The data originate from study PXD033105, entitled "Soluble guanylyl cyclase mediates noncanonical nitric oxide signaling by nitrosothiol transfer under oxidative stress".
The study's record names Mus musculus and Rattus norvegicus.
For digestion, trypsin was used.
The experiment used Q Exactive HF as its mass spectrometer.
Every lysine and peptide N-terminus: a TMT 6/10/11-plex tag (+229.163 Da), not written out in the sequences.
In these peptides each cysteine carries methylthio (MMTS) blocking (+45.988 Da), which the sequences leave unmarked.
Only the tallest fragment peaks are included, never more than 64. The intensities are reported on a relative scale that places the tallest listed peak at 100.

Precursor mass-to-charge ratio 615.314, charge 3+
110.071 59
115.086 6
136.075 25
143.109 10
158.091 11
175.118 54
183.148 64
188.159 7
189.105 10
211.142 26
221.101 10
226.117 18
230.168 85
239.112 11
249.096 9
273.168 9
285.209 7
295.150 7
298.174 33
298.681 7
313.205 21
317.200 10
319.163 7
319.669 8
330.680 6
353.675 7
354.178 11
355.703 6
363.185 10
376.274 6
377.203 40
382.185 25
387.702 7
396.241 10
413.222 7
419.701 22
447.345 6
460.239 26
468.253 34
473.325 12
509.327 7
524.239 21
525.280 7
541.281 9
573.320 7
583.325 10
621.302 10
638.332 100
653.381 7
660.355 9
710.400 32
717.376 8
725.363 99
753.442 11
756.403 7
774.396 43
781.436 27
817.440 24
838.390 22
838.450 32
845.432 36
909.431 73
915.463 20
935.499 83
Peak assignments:
y1 175.118
y3 413.222
y4 541.281
y5 638.332
y5^2+ 319.669
y6 725.363
y6^2+ 363.185
y7 838.450
y8 935.499
y8^2+ 468.253
b1 377.203
b2 524.239
b6 838.390
b7 909.431
y1-17 158.091
y2-17 295.150
y5-17 621.302
y6-18^2+ 354.178
b2-64 460.239
b3-64 573.320
b4-64 660.355
b5-64 717.376
b6-64 774.396
b7-64 845.432
internal PL-28 183.148
internal PL 211.142
internal TH-18 221.101
internal PQ 226.117
internal TH 239.112
internal PLS 298.174
immonium H 110.071
cleaved tag 230.168
Interpretation: M[Oxidation]M[Oxidation]LSGGAPLSPQTHR, high
Modifications: oxidation on M1 and oxidation on M2
Cleavages seen: 10 of 14
Measured neutral mass: 1842.920 Da